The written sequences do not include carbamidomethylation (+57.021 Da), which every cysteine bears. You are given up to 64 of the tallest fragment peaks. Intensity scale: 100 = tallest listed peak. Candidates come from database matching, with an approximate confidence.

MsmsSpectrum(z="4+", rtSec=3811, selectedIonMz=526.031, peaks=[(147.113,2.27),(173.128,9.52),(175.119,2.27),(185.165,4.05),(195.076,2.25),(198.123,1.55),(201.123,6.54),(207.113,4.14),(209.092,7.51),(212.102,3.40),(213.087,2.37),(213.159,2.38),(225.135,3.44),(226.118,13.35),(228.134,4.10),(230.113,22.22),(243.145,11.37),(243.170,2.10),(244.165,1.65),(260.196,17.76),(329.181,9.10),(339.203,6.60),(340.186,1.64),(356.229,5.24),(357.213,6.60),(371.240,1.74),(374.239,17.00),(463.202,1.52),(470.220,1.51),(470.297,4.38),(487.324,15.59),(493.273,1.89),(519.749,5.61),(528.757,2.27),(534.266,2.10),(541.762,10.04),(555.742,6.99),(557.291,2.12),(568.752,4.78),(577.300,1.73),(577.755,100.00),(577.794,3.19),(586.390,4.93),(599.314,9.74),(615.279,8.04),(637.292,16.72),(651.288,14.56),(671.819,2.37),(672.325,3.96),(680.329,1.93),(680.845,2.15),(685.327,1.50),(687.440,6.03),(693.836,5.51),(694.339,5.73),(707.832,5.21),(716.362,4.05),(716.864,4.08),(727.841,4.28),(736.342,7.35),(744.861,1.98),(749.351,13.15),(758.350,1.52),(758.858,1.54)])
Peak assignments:
ion	m/z
b2-H2O	212.102
b2-NH3	213.087
b2	230.113
y2-NH3	243.170
y4++	244.165
y2	260.196
b3	329.181
y3-H2O	356.229
y3-NH3	357.213
y3	374.239
y4-NH3	470.297
y4	487.324
b5	557.291
y5	586.390
y10++	599.314
y11++	680.845
y6	687.440
y12++	716.362
y12++ iso1	716.864
Likeliest peptide: TQVLDIAYPDFITVLNKL, carrying a potassium ion in place of a proton (+37.956 Da) at an undetermined site (confidence 90%)
Neutral mass: 2100.095 Da

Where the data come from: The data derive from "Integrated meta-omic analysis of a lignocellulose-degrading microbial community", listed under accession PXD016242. Sample conditions: organism: SEM1b microbial consortium (Ruminiclostridium thermocellum, Coprothermobacter proteolyticus, Methanothermobacter thermautotrophicus and others); material: cells from culture; medium: spruce cellulose medium; time: 18 h. Peptides were generated by digestion with trypsin. MS2 spectra: HCD, acquired on Q Exactive.